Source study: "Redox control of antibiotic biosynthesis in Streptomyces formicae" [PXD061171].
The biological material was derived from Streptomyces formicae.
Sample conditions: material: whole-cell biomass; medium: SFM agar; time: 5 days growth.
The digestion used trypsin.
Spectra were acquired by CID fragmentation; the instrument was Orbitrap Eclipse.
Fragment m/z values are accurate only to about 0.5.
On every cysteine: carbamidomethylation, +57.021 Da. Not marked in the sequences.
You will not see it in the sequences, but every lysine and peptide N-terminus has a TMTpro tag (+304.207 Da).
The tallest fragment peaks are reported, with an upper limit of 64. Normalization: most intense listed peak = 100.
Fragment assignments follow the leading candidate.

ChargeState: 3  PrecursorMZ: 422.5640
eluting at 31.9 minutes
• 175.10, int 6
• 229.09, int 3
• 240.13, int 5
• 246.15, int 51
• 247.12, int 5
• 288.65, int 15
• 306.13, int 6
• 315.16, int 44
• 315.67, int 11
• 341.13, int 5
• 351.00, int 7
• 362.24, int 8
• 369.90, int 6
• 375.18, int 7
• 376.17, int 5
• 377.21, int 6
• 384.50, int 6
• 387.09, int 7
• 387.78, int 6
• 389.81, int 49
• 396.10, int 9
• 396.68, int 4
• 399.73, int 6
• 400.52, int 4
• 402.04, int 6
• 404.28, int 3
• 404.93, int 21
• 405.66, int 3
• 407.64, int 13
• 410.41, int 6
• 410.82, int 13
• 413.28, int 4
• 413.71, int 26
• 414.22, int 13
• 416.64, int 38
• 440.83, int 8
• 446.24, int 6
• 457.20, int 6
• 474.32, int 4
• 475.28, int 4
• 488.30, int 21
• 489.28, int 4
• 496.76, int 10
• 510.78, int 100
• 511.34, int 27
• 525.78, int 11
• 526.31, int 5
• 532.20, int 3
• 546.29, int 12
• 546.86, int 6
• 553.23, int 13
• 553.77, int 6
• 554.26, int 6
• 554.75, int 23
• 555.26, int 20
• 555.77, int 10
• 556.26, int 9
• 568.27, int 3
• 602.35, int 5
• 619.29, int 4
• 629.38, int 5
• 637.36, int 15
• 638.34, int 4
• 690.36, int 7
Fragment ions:
  175.10 y1 +R
  246.15 y2 +A
  375.18 y3 +E
  488.30 y4 +L
  690.36 y6 +SD
  288.65 b2^2 +RD
  389.81 b4^2 +SD
  510.78 b6^2 +LE
  546.29 b7^2 +A
  416.64 parent-H2O^3
  489.28 y4+i
Top candidate: RDSDLEAR
Conf.: 99%
Molecular formula: C45[13C]7H89N15[15N]2O19
Theoretical neutral mass: 1264.6696 Da
Mass error: +0.4 ppm
Organism: Streptomyces formicae
Measured neutral mass: 1264.670 Da